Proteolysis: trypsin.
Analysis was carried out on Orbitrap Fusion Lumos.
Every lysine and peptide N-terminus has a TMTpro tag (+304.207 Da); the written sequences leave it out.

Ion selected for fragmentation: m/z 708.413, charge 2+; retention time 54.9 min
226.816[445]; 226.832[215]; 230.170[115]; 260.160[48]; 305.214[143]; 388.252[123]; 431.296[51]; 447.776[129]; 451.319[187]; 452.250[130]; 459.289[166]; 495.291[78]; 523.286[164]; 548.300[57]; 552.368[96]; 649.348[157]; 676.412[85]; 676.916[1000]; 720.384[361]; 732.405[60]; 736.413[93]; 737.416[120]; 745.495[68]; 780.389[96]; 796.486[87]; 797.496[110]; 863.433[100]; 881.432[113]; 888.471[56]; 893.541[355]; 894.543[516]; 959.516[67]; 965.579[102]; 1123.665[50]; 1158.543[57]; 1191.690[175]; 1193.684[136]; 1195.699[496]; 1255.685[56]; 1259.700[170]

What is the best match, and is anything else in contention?
M[Oxidation]APPFTK [almost certain, 99%]

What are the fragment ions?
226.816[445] [?]; 226.832[215] [?]; 230.170[115] [?]; 260.160[48] [?]; 305.214[143] [tag ion]; 388.252[123] [?]; 431.296[51] [?]; 447.776[129] [?]; 451.319[187] [y1]; 452.250[130] [b1]; 459.289[166] [b2-CH4SO]; 495.291[78] [a2]; 523.286[164] [b2]; 548.300[57] [?]; 552.368[96] [y2]; 649.348[157] [?]; 676.412[85] [precursor-CH4SO 2+]; 676.916[1000] [?]; 720.384[361] [?]; 732.405[60] [?]; 736.413[93] [?]; 737.416[120] [?]; 745.495[68] [?]; 780.389[96] [?]; 796.486[87] [y4]; 797.496[110] [?]; 863.433[100] [?]; 881.432[113] [?]; 888.471[56] [?]; 893.541[355] [y5]; 894.543[516] [?]; 959.516[67] [?]; 965.579[102] [?]; 1123.665[50] [?]; 1158.543[57] [?]; 1191.690[175] [?]; 1193.684[136] [?]; 1195.699[496] [?]; 1255.685[56] [?]; 1259.700[170] [?]

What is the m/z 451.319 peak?
m/z 451.319 corresponds to y1, i.e. the last residue (K), charge 1+.

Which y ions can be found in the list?
y1, y2, y4 and y5.